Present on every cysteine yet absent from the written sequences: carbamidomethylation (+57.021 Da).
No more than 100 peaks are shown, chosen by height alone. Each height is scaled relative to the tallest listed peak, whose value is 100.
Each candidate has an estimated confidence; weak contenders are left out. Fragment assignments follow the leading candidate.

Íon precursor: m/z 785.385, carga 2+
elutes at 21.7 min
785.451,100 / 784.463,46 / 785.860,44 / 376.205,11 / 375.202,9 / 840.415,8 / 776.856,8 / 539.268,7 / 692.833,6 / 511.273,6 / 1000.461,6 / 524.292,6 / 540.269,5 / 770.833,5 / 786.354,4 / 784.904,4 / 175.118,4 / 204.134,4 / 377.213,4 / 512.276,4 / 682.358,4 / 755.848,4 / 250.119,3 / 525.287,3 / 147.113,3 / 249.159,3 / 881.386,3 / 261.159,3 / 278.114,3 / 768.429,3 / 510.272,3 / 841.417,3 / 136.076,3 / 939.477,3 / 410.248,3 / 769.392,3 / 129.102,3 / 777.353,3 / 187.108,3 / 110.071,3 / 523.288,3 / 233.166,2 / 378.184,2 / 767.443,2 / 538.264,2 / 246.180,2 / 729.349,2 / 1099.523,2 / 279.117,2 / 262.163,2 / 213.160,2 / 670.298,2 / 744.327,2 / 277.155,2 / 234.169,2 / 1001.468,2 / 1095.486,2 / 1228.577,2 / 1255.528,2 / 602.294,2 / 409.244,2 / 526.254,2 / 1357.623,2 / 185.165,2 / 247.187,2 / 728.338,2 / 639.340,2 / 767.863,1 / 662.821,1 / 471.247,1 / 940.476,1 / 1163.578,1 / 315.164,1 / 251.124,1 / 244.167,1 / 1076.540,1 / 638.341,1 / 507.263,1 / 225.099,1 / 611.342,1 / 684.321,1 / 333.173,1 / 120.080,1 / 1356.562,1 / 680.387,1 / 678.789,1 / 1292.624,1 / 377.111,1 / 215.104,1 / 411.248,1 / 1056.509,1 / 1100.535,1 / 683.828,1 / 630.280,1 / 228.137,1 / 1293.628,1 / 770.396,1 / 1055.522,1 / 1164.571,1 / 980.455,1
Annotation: y1 = 175.118; a2 = 185.165; b2 = 213.160; y7-NH3++ = 333.173; b4 = 471.247; y13-H2O++ = 670.298; y7 = 682.358; y8 = 769.392; y8 13C = 770.396; y9 = 840.415; y9 13C = 841.417; y10 = 1000.461; y10 13C = 1001.468; y11 = 1099.523; y11 13C = 1100.535; y12 = 1228.577; y13 = 1357.623
Possible identities:
1) VLEEVCASPQGPGAR: very likely
2) IYESHVGISSYEGK picked at isotope +1: long shot
The evidence is split between these peptides.
Elemental formula: C65H108N20O23S
Calculated monoisotopic mass: 1568.7617 Da
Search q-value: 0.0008
Taxon: Bos taurus
Precursor neutral mass: 1568.755 Da
Order not fixed by the main ion series: V1-L2, P9-A14
Likely also present: DVTCDVHYENYR, charge 2, m/z 785.83; its peaks: b2 = 215.104; y5 = 744.327; y6 = 881.386; y7 = 980.455; y8 = 1095.486; y10 = 1356.562

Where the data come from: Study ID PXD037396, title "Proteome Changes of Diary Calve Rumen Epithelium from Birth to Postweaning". Organism: Bos taurus. Protease: trypsin. Mass spectrometer Q Exactive HF, fragmentation HCD.